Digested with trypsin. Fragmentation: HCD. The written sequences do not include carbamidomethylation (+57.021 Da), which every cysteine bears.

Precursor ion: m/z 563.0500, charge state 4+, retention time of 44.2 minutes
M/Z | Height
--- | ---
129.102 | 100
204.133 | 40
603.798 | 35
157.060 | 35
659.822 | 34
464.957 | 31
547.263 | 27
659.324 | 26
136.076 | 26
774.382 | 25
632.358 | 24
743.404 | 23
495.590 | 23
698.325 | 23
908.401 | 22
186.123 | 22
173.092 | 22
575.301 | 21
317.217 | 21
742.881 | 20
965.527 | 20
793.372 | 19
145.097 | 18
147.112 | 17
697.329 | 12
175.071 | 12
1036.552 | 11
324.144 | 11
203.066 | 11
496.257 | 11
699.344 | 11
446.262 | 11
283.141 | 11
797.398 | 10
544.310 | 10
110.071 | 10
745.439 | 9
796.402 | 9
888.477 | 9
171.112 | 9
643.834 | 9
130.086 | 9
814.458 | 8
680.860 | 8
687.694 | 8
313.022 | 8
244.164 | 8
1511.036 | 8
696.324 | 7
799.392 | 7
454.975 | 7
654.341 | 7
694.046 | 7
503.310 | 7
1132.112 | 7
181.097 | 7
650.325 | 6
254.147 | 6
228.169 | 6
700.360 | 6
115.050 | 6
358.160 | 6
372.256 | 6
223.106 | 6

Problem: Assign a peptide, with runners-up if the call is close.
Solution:
#1 ATVKLTEATQLGKDSMEELGK (90%)

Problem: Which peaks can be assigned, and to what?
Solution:
y1-H2O	129.10
y2	204.13
y11²⁺	603.80
y12-NH3²⁺ 13C	659.82
y10²⁺	547.26
y12-NH3²⁺	659.32
y8	908.40
y2-H2O	186.12
b2	173.09
y5	575.30
y3	317.22
y7	793.37
a2	145.10
y1	147.11
y4	446.26
y1-NH3	130.09
b8	814.46
a3	244.16
b3-H2O	254.15

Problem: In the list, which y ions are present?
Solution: y1, y2, y3, y4, y5, y7, y8, y10 and y11.